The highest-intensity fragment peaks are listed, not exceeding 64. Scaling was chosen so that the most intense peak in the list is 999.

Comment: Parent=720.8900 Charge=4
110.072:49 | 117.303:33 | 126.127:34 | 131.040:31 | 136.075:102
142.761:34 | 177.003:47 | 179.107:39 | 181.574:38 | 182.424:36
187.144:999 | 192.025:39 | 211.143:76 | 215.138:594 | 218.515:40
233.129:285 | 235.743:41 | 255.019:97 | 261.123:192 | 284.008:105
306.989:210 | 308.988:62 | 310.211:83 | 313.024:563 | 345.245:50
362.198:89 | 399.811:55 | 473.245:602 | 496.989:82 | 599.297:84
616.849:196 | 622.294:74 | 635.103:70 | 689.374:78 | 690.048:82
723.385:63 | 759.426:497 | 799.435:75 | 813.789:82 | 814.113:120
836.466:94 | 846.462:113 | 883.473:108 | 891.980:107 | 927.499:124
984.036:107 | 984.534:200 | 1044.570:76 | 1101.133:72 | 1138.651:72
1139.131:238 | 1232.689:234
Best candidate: TLEPYPLVIAGEHN(+0.98)IPWLLHLPGSGR
Estimated probability: 70%
Lower-ranked matches: TLEPYPLVIAGEHNIPWLLHLPGSGR at M+1 (prob. 15%)
Either deamidation, or the instrument picked a heavier isotope.
Source protein: Gamma-glutamylaminecyclotransferase (GGACT, Q9BVM4) | Observed mass: 2879.531 Da
Peaks accounted for (first sequence):
110.072,Imm-H
136.075,Imm-Y
187.144,a2
211.143,int. PL
215.138,b2
233.129,int. PY-CO
261.123,int. PY
310.211,int. PLV
362.198,y7^2
473.245,y5
616.849,y11^2
723.385,y7
799.435,y14^2
814.113,y22^3
836.466,y8
846.462,y23^3
883.473,y16-H2O^2
984.534,y18^2
1139.131,y21^2
1232.689,y11

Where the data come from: The sample is from Homo sapiens. Proteins were subjected to digestion with trypsin. Fragmentation method: HCD.